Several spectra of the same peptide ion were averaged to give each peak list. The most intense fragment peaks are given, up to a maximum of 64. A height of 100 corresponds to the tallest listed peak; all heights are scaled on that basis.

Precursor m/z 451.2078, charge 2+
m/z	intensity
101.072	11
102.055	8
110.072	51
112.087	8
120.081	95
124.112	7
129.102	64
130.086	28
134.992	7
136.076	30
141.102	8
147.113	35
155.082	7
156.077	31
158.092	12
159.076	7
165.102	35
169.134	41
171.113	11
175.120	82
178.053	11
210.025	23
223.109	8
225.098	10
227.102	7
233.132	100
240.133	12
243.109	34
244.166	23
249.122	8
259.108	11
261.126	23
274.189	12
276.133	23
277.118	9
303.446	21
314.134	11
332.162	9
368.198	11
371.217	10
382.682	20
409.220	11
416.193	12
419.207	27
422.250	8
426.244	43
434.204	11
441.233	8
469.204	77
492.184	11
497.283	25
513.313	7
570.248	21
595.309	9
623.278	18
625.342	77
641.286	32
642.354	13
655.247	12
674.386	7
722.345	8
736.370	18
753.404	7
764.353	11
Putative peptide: M[Oxidation]IATPESH [99%]
Modifications: oxidation on M1
Molecular formula: C37H60N10O14S
From protein: Dipeptide and tripeptide permease B (dtpB, P36837)
Species: Escherichia coli
Identified fragments:
* 156.08 = y1
* 243.11 = y2
* 469.20 = y4
* 570.25 = y5
* 641.29 = y6
* 261.13 = b2
* 332.16 = b3
* 225.10 = y2-18
* 623.28 = y6-18
* 736.37 = y7-18
* 595.31 = b6-64
* 233.13 = a2
* 419.21 = prec-64^2
* 314.13 = int PES
* 102.06 = imm. E
* 110.07 = imm. H

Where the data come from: Sample species: Escherichia coli. Fragmentation mode: HCD.